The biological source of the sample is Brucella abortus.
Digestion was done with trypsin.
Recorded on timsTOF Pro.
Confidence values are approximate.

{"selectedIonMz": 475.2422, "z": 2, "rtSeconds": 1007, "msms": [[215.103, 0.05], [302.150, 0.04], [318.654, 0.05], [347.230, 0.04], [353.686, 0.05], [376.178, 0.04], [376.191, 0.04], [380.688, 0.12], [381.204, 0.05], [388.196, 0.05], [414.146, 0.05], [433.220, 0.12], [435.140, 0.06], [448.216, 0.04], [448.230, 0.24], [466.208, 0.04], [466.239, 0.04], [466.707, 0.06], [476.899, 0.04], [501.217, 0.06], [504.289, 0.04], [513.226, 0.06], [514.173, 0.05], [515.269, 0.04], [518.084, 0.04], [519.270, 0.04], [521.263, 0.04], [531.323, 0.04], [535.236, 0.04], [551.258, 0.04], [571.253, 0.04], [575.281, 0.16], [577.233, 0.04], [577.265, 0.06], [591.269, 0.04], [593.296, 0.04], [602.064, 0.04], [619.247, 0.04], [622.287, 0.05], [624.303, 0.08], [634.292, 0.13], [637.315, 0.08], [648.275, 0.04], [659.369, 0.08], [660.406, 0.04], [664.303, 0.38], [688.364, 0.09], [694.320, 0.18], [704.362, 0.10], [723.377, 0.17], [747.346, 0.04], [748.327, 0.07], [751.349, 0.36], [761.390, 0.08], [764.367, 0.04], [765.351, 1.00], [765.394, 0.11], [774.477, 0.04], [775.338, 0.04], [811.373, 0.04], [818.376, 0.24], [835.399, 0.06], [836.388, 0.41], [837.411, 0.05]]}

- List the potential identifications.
  IATSESWR [99%]

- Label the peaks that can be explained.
  765.35 y6+, 836.39 y7+, 664.30 y5+, 818.38 y7-H2O+, 448.23 y3+, 748.33 y6-NH3+, 466.24 precursor-H2O++, 747.35 y6-H2O+

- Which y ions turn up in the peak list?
  y3, y5, y6 and y7.